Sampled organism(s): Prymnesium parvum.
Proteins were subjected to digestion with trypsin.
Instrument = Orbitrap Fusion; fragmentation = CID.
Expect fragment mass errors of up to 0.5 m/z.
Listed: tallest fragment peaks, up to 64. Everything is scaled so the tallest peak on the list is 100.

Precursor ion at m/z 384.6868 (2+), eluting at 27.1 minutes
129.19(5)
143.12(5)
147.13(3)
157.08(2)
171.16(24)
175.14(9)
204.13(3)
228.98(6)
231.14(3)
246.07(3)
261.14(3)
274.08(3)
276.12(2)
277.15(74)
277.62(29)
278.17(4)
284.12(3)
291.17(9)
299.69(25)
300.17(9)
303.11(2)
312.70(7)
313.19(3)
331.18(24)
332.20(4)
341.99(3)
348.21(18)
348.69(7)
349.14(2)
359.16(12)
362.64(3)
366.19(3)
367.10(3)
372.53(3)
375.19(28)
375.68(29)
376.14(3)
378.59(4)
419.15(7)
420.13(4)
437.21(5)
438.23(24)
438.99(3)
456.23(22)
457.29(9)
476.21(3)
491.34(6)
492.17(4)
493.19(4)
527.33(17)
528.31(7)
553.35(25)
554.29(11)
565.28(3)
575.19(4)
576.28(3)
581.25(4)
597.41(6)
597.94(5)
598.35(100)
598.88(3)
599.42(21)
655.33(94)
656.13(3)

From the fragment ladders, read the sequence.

Precursor record: m/z 384.6868 | charge 2+ | neutral mass 767.359 Da.

y ions: C-terminus first, starting mass water plus a proton (19.018):
y1 147.13: +128.11 = K/Q
y2 204.13: +57.00 = G
y3 291.17: +87.04 = S
y4 438.23: +147.06 = F
y5 598.35: +160.12 = C(+57.02)
y6 655.33: +56.98 = G
From the final y ion to the whole peptide (MH+): 113.04 = L/I

b series (read from the N-terminus; start 1.007, a proton):
b2 171.16: +170.15 = a gap consistent with A + V, or G + L/I
b3 331.18: +160.02 = C(+57.02)
b5 565.28: +234.10 = a gap consistent with A + Y, or F + S, or H + P, or M(+15.99) + S
From: last b ion; to: whole peptide (MH+ - H2O); difference: 185.08 = a gap consistent with A + N, or G + K/Q

Match = IGC[+57.0215]FSGK, mass (calc.) = 767.364 Da. The mass differences alone cannot distinguish L from I or K from Q.

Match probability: 0.99
Marked peaks:
143.12 → a2
147.13 → y1
171.16 → b2
204.13 → y2
291.17 → y3
299.69 → y5++
303.11 → a3
313.19 → b3-H2O
331.18 → b3
375.68 → precursor-H2O++
438.23 → y4
565.28 → b5
581.25 → y5-NH3
598.35 → y5
655.33 → y6